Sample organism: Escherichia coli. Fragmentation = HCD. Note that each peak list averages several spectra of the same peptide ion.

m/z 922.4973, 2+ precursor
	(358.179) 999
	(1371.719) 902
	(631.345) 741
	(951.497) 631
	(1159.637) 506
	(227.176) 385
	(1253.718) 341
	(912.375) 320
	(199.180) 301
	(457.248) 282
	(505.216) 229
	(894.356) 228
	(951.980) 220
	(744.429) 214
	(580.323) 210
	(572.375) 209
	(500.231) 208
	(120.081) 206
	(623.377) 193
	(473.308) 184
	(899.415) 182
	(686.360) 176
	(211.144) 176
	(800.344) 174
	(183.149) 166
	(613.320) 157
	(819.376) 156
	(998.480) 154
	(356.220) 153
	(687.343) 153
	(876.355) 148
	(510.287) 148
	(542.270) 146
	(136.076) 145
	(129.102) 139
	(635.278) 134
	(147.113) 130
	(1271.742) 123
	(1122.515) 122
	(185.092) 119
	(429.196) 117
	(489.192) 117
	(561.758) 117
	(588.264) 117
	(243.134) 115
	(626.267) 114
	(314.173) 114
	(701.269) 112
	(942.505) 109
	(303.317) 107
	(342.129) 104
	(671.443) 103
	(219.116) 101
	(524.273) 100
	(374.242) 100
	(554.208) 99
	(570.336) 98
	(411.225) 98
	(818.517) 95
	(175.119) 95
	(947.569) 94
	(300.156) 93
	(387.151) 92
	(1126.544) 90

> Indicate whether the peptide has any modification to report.
Yes. Modification(s): oxidation on M2.

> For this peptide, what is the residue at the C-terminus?
Lysine, i.e. K.

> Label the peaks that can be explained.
[(147.113, "y1"), (374.242, "y3"), (473.308, "y4"), (572.375, "y5"), (671.443, "y6"), (818.517, "y7"), (947.569, "y8"), (1159.637, "y10"), (580.323, "y10^2"), (686.360, "y12^2"), (570.336, "b5"), (1371.719, "b12"), (129.102, "y1-H2O"), (342.129, "int PDE"), (457.248, "int M[Oxidation]VLP"), (489.192, "int PDEF"), (554.208, "int PDPDE"), (588.264, "int PDEFV"), (687.343, "int PDEFVV"), (120.081, "F immonium")]

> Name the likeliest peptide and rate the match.
LM[Oxidation]VLPDPDEFVVVQVK
Certainty: 99%
Could also be: -

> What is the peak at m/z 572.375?
Peak m/z 572.375 -> y5: the last 5 residues (VVQVK), charge 1+.

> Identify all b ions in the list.
b5 and b12.

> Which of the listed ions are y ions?
y1, y3, y4, y5, y6, y7, y8, y10 and y12.